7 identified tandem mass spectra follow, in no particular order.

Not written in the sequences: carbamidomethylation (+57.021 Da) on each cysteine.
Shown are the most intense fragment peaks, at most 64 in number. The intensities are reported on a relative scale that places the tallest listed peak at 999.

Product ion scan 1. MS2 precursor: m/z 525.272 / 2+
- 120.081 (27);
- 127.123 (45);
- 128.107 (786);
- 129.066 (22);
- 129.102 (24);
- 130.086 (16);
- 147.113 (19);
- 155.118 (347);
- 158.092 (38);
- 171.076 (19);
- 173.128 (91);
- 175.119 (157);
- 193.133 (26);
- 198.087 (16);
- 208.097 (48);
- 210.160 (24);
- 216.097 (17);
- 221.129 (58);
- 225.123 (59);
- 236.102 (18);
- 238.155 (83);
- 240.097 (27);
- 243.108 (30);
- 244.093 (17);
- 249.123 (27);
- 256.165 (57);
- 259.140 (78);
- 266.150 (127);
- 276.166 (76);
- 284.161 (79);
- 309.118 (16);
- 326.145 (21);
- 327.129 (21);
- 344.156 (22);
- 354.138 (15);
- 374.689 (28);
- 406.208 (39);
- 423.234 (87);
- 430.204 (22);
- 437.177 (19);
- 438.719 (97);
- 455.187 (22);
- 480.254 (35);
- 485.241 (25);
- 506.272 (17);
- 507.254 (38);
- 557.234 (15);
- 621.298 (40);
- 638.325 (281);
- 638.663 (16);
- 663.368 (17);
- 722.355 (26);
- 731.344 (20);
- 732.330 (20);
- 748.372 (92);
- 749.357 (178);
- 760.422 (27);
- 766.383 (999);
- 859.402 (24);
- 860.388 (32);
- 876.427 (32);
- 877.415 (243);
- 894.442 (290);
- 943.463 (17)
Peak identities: y1 +R = 175.119 | y2 +T = 276.166 | y3 +F = 423.234 | y5 +NT = 638.325 | y6 +Q = 766.383 | y7 +Q = 894.442 | b2 +[Acetyl]-IQ = 284.161 | y1-NH3 = 158.092 | y2-NH3 = 259.140 | y3-NH3 = 406.208 | y4-H2O = 506.272 | y4-NH3 = 507.254 | y5-NH3 = 621.298 | y6-H2O = 748.372 | y6-NH3 = 749.357 | y6-H2O++ = 374.689 | y7-H2O = 876.427 | y7-NH3 = 877.415 | y7-H2O++ = 438.719 | b2-H2O = 266.150 | a1 = 128.107 | a2 = 256.165 | NT-H2O internal = 198.087 | NT internal = 216.097 | TF-CO internal = 221.129 | QN internal = 243.108 | TF internal = 249.123 | QNT-H2O internal = 326.145 | QNT internal = 344.156 | imm(F) = 120.081
ID: [Acetyl]-IQQNTFTR
Confidence in the match: secure, 99%

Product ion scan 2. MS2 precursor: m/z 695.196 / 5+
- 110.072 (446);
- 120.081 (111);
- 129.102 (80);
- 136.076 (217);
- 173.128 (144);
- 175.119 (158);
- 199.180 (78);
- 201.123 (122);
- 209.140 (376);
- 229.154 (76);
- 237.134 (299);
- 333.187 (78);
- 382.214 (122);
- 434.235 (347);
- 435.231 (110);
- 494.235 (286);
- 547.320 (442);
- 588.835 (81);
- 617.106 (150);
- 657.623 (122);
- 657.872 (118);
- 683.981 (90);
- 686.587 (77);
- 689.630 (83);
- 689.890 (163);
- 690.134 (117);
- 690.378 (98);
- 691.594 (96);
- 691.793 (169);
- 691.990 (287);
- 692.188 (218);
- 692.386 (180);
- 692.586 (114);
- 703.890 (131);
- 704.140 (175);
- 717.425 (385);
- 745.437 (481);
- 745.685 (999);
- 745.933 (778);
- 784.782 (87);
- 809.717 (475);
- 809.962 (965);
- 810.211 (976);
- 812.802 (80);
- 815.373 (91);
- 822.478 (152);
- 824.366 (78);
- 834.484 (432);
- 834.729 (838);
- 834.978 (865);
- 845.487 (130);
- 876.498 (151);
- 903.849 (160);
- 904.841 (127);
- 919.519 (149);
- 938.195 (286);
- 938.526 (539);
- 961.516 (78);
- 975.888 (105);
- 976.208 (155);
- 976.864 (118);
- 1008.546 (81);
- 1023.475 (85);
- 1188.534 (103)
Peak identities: y1 +R = 175.119 | y3 +AS = 333.187 | y4 +T = 434.235 | y5 +L = 547.320 | y7 +GI = 717.425 | y8 +Q = 845.487 | y9 +Y = 1008.546 | y24+++ = 903.849 | b2 +HV = 237.134 | b4 +QE = 494.235 | b6++ +LR = 382.214 | b22+++ = 876.498 | b24+++ +QG = 938.195 | b25+++ +I = 975.888 | a2 = 209.140 | precursor-H2O^5 = 691.594 | precursor-NH3^5 = 691.793 | imm(H) = 110.072 | imm(F) = 120.081 | imm(Y) = 136.076 | precursor-NH3^5 M+1 = 691.990 | precursor-NH3^5 M+2 = 692.188 | precursor-NH3^5 M+3 = 692.386 | b24+++ M+1 = 938.526
ID: HVQELRPIARPNPGFLRQLQIYQGILTASR
Confidence in the match: probable, 90%

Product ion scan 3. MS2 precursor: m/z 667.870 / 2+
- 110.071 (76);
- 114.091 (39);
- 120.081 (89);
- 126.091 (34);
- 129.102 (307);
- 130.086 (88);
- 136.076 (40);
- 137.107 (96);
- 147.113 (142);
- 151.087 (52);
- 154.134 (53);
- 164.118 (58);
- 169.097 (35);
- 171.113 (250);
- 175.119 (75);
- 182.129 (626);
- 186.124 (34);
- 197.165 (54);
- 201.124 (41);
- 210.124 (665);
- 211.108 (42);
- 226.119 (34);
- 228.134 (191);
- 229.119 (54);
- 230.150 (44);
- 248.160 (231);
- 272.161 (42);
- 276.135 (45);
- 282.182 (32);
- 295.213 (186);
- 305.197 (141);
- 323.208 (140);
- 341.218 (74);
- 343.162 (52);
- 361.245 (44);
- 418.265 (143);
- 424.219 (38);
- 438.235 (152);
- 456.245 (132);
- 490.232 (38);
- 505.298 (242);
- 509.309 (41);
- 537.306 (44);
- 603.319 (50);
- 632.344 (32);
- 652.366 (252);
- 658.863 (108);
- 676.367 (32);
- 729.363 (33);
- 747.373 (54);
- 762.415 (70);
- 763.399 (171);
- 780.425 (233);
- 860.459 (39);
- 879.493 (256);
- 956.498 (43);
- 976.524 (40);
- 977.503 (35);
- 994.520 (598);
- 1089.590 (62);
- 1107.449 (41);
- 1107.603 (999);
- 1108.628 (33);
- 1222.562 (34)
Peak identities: y1 +K = 147.113 | y2 +T = 248.160 | y3 +L = 361.245 | y4 +G = 418.265 | y5 +S = 505.298 | y6 +F = 652.366 | y7 +Q = 780.425 | y8 +V = 879.493 | y9 +D = 994.520 | y10 +L = 1107.603 | b2 +[Acetyl]-GK = 228.134 | b3 +L = 341.218 | b4 +D = 456.245 | y1-H2O = 129.102 | y1-NH3 = 130.086 | y2-H2O = 230.150 | y7-H2O = 762.415 | y7-NH3 = 763.399 | y10-H2O = 1089.590 | b2-H2O = 210.124 | b2-NH3 = 211.108 | b3-H2O = 323.208 | b4-H2O = 438.235 | b5-H2O = 537.306 | precursor-H2O++ = 658.863 | GL internal = 171.113 | LD-CO internal = 201.124 | LD internal = 229.119 | GLT internal = 272.161 | QF internal = 276.135 | DVQ internal = 343.162 | DVQF internal = 490.232 | imm(F) = 120.081
ID: [Acetyl]-GKLDVQFSGLTK
Confidence in the match: secure, 98%

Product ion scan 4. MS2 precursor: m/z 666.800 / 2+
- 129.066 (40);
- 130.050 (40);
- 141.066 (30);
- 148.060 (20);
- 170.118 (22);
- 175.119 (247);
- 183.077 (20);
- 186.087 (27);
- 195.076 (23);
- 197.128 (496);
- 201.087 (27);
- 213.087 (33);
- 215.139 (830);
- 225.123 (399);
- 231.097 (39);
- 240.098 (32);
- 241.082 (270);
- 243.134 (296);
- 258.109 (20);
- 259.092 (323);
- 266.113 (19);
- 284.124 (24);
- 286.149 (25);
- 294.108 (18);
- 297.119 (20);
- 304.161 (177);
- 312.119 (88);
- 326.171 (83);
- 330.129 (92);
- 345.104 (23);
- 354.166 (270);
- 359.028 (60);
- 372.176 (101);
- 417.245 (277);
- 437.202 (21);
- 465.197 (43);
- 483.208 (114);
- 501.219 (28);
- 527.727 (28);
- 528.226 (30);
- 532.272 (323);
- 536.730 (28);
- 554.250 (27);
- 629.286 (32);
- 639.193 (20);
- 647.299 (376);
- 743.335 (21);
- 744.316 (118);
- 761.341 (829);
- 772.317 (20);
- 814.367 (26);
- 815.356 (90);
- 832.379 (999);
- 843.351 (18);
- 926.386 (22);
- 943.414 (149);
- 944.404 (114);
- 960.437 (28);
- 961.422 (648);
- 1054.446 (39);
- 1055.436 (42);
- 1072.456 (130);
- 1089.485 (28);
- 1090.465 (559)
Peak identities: y1 +R = 175.119 | y2 +E = 304.161 | y3 +L = 417.245 | y4 +D = 532.272 | y5 +D = 647.299 | y6 +N = 761.341 | y7 +A = 832.379 | y8 +Q[Deamidated] = 961.422 | y9 +E = 1090.465 | b2 +EL = 243.134 | b3 +E = 372.176 | b4 +Q[Deamidated] = 501.219 | y2-H2O = 286.149 | y5-H2O = 629.286 | y6-H2O = 743.335 | y6-NH3 = 744.316 | y7-H2O = 814.367 | y7-NH3 = 815.356 | y8-H2O = 943.414 | y9-H2O = 1072.456 | y9-H2O++ = 536.730 | b2-H2O = 225.123 | b3-H2O = 354.166 | b4-H2O = 483.208 | b5-H2O = 554.250 | a2 = 215.139 | AN internal = 186.087 | Q[Deamidated]A internal = 201.087 | EQ[Deamidated]-CO internal = 231.097 | EQ[Deamidated]-H2O internal = 241.082 | EQ[Deamidated] internal = 259.092 | EQ[Deamidated]A-H2O internal = 312.119 | EQ[Deamidated]A internal = 330.129 | NDD internal = 345.104
ID: ELEQ[Deamidated]ANDDLER
Confidence in the match: secure, 99%

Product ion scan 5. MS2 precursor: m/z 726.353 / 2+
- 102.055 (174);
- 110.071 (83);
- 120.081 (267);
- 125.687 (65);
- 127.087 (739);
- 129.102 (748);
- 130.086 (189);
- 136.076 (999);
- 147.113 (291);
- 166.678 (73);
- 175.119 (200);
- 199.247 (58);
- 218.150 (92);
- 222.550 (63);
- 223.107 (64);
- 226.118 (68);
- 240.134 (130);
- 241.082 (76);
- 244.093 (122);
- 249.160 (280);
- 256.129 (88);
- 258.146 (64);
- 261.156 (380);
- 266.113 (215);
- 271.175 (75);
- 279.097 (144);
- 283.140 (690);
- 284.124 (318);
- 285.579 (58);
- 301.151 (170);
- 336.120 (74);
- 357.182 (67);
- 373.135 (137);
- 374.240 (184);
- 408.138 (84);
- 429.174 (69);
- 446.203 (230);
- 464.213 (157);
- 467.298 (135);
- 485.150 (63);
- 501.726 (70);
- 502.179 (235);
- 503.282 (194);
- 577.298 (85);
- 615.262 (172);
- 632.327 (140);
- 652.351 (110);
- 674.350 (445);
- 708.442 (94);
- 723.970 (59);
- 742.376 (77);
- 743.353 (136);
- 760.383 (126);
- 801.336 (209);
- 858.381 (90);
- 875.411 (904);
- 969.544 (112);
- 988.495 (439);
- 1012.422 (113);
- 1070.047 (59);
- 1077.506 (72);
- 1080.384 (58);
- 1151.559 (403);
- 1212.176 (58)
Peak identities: y1 +K = 147.113 | y2 +N = 261.156 | y3 +L = 374.240 | y4 +E = 503.282 | y5 +E = 632.327 | y6 +Q = 760.383 | y7 +D = 875.411 | y8 +I = 988.495 | y9 +Y = 1151.559 | b2 +[Carbamyl]-EK = 301.151 | b3 +Y = 464.213 | b4 +I = 577.298 | y1-H2O = 129.102 | y1-NH3 = 130.086 | y6-H2O = 742.376 | y6-NH3 = 743.353 | y7-NH3 = 858.381 | b2-H2O = 283.140 | b2-NH3 = 284.124 | b3-H2O = 446.203 | DQ internal = 244.093 | DQE internal = 373.135 | DQEE internal = 502.179 | imm(E) = 102.055 | imm(Y) = 136.076
ID: [Carbamyl]-EKYIDQEELNK
Confidence in the match: secure, 98%

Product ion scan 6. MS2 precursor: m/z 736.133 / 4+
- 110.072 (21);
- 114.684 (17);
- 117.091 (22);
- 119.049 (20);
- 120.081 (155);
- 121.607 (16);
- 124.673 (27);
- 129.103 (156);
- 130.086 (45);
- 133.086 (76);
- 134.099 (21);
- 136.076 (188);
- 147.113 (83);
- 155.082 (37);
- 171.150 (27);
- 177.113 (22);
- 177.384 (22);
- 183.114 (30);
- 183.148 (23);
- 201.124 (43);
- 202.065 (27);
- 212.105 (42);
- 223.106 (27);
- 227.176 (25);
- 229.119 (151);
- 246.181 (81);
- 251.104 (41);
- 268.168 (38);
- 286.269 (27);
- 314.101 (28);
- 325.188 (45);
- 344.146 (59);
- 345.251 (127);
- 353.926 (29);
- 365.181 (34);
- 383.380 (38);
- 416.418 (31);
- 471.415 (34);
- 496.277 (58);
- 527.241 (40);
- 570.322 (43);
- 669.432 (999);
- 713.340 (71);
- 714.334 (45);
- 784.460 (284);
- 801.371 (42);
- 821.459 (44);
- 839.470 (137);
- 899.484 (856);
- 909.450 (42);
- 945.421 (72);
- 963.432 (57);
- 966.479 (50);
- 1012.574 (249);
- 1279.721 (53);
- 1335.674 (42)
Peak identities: y1 +K = 147.113 | y2 +V = 246.181 | y3 +V = 345.251 | y6 +PNL = 669.432 | y7 +D = 784.460 | y8 +D = 899.484 | y9 +L = 1012.574 | y12 +PGL = 1279.721 | b4 = 527.241 | b6 +SV = 713.340 | b8 +SY = 963.432 | y1-H2O = 129.103 | y1-NH3 = 130.086 | b8-H2O = 945.421 | PG internal = 155.082 | DL-CO internal = 201.124 | NP internal = 212.105 | LL internal = 227.176 | DL internal = 229.119 | SY internal = 251.104 | PGL internal = 268.168 | PNL internal = 325.188 | LDD internal = 344.146 | PGLLD internal = 496.277 | imm(H) = 110.072 | imm(F) = 120.081 | imm(Y) = 136.076
ID: FNQHSVSYQDLTKNPGLLDDPNLVVK
Confidence in the match: probable, 90%

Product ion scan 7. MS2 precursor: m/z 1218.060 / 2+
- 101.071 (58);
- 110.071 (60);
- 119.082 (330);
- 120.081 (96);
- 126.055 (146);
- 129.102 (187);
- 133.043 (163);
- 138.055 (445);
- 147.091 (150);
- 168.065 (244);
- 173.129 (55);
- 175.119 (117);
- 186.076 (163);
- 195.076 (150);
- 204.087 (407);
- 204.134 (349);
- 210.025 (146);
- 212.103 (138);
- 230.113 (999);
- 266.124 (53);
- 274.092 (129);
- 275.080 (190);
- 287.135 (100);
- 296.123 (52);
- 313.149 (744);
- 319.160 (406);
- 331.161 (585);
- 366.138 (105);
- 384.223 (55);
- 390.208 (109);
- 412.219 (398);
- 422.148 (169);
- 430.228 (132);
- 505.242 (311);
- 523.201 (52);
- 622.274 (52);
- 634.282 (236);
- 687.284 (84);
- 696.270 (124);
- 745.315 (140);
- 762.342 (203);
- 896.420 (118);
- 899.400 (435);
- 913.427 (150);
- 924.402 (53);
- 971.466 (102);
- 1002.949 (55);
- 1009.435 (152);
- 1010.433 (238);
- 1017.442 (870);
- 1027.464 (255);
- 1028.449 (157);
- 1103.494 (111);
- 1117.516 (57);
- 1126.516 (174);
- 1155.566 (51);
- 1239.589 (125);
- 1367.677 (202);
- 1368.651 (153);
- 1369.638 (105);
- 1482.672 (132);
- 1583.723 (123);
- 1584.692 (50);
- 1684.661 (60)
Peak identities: y2 +GK = 204.134 | y3 +D = 319.160 | y4 +W = 505.242 | y5 +E = 634.282 | y6 +Q = 762.342 | y7 +H = 899.400 | y8 +Q = 1027.464 | y9 +V = 1126.516 | y12 +GAL = 1367.677 | y13 +D = 1482.672 | y14 +T = 1583.723 | y17++ +CNF = 1002.949 | b2 +TQ = 230.113 | b3 +T = 331.161 | b4 +V = 430.228 | y1-H2O = 129.102 | y6-NH3 = 745.315 | y8-H2O = 1009.435 | y8-NH3 = 1010.433 | b2-H2O = 212.103 | b3-H2O = 313.149 | b4-H2O = 412.219 | b6-NH3 = 687.284 | QH internal = 266.124 | CN internal = 275.080 | CNF internal = 422.148 | imm(Q) = 101.071 | imm(H) = 110.071 | imm(F) = 120.081 | imm(C(cam)) = 133.043
ID: TQTVCNFTDGALVQHQEWDGK selected as M+1
Confidence in the match: probable, 90%

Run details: Sampled organism(s): Homo sapiens. Protease used: trypsin. Fragmentation = HCD.